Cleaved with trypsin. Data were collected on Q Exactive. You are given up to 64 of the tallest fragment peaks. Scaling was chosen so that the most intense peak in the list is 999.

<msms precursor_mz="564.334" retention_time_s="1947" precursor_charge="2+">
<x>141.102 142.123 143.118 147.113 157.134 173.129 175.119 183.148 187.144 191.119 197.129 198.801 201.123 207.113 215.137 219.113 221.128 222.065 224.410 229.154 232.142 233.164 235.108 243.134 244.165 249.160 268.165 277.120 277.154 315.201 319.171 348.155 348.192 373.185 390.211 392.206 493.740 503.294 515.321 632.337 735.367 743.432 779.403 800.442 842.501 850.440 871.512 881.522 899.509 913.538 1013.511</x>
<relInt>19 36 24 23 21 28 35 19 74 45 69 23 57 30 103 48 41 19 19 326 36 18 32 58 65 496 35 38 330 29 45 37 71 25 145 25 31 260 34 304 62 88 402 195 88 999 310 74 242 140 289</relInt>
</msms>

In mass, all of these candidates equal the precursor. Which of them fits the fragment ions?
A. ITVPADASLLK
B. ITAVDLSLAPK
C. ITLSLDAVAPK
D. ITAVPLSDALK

Answer B: ITAVDLSLAPK. The b and y ion matches total 3 for A, 8 for B, 6 for C and 5 for D.

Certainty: almost certain, 99%
Explained peaks: 147.113 y1, 244.165 y2, 315.201 y3, 515.321 y5, 743.432 y7, 842.501 y8, 913.538 y9, 215.137 b2, 249.160 y5-H2O++, 197.129 b2-H2O, 268.165 b3-H2O, 187.144 a2